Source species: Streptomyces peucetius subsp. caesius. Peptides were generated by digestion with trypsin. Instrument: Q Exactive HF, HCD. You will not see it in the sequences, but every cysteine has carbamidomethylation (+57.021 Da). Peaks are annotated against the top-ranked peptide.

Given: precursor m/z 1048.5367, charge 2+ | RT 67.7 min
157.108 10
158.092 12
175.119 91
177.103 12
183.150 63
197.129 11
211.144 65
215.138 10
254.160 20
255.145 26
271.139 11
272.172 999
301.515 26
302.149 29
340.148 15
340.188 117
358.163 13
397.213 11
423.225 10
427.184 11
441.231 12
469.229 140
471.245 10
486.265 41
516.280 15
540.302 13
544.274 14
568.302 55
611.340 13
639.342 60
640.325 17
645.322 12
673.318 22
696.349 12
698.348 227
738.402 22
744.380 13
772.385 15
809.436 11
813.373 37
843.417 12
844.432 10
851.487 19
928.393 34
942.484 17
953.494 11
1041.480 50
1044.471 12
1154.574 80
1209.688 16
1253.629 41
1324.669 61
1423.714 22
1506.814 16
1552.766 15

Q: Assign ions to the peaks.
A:
mz,ion
175.119,y1
272.172,y2
486.265,y4
698.348,y6
813.373,y7
928.393,y8
1041.480,y9
1154.574,y10
1253.629,y11
1324.669,y12
1552.766,y14
302.149,b3
544.274,b5
673.318,b6
772.385,b7
843.417,b8
942.484,b9
157.108,y1-H2O
158.092,y1-NH3
254.160,y2-H2O
255.145,y2-NH3
177.103,a2
516.280,a5
645.322,a6
183.150,internal-PL-CO
211.144,internal-PL
340.188,internal-PLE
427.184,internal-DPDV
469.229,internal-PLEE
471.245,internal-LEEV

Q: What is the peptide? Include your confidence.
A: GFPLEEVAVLLDDPDVDPR
Assignment confidence: firm, 99%